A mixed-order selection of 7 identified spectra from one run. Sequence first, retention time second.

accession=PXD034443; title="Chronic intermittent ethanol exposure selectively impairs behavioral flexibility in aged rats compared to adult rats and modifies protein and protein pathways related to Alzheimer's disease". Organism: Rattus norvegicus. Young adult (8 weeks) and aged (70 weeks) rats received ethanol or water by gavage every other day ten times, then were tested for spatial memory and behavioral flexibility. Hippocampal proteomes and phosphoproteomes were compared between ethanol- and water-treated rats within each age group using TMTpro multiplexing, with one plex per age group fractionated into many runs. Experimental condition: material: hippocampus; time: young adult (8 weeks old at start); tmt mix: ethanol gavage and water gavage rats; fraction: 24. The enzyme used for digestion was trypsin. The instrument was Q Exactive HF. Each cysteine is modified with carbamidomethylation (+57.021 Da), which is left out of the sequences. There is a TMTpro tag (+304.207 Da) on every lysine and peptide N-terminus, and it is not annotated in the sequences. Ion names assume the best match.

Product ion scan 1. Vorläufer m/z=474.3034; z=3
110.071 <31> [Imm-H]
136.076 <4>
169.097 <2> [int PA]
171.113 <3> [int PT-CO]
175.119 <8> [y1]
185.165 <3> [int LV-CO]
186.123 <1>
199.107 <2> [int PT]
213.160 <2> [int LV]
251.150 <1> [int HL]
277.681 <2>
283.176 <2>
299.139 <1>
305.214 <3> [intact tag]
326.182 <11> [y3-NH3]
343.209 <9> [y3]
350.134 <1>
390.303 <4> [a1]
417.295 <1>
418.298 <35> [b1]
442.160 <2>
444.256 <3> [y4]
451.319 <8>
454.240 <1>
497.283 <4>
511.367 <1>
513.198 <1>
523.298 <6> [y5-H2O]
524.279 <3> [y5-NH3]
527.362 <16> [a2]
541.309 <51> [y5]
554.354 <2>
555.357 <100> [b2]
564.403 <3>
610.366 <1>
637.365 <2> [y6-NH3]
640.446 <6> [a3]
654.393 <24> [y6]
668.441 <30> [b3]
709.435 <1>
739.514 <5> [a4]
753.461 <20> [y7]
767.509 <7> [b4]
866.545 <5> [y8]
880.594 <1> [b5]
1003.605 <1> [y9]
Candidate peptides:
- LHLVLPTPAR: near certain, 99%
tR = 62.9 min

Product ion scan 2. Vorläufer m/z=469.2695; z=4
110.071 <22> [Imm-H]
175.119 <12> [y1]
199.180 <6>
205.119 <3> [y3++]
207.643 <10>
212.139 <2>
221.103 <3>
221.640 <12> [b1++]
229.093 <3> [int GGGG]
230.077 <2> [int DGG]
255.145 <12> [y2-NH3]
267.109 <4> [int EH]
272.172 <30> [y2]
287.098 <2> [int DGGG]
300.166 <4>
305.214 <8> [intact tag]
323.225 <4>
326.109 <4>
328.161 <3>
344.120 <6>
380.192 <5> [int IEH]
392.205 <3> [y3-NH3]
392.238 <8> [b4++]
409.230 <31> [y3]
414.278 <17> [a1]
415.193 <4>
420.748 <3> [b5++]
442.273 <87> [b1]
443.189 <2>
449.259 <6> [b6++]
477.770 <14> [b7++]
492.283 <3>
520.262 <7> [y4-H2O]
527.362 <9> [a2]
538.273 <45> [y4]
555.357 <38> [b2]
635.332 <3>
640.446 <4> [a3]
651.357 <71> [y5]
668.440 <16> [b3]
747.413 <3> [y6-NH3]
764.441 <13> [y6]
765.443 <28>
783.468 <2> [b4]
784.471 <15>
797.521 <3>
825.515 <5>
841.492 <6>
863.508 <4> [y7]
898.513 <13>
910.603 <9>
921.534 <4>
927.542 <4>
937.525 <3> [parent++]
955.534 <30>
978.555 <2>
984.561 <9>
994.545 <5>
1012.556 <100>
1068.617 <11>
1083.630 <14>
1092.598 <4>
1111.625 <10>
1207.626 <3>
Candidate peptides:
- HILDGGGGVIIEHPR: near certain, 99%
tR = 44.3 min

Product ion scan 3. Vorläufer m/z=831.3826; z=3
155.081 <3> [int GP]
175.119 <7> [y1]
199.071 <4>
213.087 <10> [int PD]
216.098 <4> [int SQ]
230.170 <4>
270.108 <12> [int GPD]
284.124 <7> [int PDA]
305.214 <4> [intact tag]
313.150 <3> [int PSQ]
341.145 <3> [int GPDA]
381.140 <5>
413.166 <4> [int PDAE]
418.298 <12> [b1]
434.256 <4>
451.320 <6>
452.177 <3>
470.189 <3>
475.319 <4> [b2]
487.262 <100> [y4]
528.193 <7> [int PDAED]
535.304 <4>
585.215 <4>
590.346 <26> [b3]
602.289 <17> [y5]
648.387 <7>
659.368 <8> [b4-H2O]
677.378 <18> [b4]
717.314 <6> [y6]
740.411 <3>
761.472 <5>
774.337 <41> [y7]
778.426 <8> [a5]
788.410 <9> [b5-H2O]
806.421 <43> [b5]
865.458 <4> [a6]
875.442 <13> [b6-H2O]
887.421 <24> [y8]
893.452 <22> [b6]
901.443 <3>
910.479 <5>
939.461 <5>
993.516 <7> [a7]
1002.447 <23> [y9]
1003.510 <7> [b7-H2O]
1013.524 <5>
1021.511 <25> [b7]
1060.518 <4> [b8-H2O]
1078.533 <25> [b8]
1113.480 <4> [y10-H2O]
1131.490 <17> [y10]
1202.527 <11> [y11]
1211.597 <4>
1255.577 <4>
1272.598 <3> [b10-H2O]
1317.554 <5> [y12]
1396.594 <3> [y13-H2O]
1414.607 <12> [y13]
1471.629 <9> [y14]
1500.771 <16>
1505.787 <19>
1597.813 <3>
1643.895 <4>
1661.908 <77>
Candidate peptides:
- LGDSESQGPDAEDLGDDPSQR: near certain, 99%
tR = 51.1 min

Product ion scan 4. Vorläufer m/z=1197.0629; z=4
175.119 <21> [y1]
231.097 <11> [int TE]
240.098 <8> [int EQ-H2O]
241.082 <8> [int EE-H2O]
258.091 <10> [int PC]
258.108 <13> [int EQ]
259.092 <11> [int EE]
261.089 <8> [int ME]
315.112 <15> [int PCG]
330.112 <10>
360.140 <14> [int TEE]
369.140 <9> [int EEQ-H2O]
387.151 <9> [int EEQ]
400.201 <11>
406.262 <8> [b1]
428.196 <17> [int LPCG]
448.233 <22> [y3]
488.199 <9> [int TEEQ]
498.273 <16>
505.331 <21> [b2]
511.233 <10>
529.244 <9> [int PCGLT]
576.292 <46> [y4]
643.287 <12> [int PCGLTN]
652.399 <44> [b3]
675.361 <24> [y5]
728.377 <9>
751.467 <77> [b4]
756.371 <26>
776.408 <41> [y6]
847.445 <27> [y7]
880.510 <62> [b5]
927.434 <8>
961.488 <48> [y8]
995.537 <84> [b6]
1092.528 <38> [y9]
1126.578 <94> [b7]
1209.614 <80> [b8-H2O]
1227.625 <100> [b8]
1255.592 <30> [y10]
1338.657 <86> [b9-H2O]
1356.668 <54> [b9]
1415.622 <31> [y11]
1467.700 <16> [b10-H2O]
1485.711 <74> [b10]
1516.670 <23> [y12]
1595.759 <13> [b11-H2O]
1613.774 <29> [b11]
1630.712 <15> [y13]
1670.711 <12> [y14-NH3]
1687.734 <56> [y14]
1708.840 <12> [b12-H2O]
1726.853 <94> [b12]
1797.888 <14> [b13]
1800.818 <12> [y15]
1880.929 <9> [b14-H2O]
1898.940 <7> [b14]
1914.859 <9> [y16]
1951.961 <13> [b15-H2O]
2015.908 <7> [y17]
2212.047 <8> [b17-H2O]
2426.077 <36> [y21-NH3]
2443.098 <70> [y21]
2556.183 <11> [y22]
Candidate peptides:
- TVFVEDMTEEQLATAMELPCGLTNLGNTCYMNATVQCIR: near certain, 99%
tR = 105.1 min

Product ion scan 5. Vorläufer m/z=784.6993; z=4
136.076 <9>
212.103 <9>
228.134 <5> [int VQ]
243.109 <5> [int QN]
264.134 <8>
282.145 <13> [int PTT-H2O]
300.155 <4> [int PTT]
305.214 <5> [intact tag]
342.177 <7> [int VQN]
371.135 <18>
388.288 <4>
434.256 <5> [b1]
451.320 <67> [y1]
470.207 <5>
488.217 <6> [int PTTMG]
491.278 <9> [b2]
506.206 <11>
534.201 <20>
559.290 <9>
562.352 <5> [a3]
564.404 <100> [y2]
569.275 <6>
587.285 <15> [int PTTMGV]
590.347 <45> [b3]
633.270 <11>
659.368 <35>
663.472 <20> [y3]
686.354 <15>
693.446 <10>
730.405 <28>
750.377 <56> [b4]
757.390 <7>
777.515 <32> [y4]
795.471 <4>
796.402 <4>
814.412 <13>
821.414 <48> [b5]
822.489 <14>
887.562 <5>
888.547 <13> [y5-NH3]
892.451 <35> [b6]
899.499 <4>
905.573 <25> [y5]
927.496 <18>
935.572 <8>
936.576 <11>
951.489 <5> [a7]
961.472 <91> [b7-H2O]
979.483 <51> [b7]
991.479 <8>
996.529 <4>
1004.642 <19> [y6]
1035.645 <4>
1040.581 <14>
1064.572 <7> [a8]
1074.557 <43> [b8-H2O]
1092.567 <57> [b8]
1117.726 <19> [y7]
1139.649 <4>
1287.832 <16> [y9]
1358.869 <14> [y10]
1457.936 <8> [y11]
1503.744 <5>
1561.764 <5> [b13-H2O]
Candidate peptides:
- EGVCAASLPTTMGVVAGILVQNVLK: near certain, 99%
tR = 106.5 min

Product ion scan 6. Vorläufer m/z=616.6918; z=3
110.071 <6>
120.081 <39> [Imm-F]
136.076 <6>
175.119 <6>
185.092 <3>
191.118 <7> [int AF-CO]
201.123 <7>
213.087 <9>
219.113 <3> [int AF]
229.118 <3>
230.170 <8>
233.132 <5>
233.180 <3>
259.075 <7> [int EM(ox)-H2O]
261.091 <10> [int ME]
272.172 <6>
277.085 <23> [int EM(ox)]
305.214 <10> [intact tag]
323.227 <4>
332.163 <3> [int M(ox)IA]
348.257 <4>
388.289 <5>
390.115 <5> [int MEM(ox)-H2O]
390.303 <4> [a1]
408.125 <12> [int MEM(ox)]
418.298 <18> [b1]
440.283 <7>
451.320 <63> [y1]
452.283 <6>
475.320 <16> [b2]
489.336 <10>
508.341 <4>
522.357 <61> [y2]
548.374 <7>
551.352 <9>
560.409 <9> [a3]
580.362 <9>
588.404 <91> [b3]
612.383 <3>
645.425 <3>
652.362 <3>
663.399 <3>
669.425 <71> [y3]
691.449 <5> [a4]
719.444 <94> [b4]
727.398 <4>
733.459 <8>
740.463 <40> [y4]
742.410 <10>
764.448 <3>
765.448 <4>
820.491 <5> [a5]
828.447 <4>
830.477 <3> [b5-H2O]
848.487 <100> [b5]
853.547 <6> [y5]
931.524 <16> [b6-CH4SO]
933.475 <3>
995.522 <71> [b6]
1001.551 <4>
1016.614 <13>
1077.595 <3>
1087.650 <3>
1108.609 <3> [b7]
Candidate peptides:
- LGLMEM(ox)IAFAK: near certain, 99%
tR = 94.3 min

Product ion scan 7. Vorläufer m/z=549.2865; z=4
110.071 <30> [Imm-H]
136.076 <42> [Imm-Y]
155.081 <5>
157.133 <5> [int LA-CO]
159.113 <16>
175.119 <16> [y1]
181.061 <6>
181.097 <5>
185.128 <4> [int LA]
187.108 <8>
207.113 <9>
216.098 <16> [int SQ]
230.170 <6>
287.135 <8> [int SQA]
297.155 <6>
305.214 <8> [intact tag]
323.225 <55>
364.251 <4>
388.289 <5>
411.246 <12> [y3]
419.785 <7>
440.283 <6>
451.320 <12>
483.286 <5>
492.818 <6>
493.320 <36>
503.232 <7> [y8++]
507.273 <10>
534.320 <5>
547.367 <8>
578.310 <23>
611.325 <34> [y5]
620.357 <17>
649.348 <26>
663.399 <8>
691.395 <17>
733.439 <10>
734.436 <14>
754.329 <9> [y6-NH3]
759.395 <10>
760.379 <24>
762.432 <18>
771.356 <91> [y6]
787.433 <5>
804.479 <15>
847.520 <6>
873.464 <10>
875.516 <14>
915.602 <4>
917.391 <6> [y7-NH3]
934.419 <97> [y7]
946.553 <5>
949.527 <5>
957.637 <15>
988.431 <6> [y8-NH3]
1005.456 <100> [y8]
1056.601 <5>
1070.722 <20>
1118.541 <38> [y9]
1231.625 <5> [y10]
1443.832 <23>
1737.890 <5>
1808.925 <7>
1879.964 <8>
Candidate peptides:
- VSQAASDLLAYCEAHVR: near certain, 99%
tR = 45.8 min